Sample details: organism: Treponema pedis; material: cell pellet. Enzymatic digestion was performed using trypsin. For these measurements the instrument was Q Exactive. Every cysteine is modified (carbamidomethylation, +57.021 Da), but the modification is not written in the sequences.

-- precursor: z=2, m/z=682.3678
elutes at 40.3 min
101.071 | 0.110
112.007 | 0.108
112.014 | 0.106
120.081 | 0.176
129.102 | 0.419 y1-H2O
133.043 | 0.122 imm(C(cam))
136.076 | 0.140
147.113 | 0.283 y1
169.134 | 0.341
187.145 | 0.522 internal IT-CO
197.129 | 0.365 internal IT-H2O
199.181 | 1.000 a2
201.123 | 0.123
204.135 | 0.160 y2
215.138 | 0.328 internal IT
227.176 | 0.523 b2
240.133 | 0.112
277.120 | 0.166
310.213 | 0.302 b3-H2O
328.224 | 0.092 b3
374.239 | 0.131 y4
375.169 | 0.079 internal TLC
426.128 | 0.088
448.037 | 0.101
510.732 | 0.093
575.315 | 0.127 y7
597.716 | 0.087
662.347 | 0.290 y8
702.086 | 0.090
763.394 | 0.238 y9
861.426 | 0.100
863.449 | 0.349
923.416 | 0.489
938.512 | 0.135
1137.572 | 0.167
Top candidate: LITLCTSGGSGLGK (firm, 99%)
Mods: only the fixed ones
Formula: C57H102N16O20S
Theoretical neutral mass: 1362.7177 Da
Mass error: +2.5 ppm